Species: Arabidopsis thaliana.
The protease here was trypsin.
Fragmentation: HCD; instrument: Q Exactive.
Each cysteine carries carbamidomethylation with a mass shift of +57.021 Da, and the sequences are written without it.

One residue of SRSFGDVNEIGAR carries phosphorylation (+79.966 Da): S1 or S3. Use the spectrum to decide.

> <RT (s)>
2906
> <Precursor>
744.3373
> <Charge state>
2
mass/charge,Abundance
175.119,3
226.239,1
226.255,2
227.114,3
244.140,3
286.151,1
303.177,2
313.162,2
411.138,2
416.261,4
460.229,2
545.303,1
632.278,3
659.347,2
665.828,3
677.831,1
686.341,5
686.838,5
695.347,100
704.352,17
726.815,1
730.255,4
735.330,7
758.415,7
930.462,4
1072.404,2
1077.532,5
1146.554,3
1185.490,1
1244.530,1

S3 accounts for b2+ at 244.140 and y11+ at 1244.530, which S1 cannot do. Answer: S3 (SRS[Phospho]FGDVNEIGAR).

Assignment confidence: confident
Assigned peaks: 175.119 [y1+] | 227.114 [b2-NH3+] | 244.140 [b2+] | 286.151 [y3-NH3+] | 303.177 [y3+] | 313.162 [b3-H3PO4+] | 411.138 [b3+] | 416.261 [y4+] | 460.229 [b4-H3PO4+] | 545.303 [y5+] | 632.278 [b6-H3PO4+] | 659.347 [y6+] | 695.347 [precursor-H3PO4++] | 730.255 [b6+] | 735.330 [precursor-H2O++] | 758.415 [y7+] | 930.462 [y9+] | 1072.404 [b9+] | 1077.532 [y10+] | 1146.554 [y11-H3PO4+] | 1185.490 [b10+] | 1244.530 [y11+]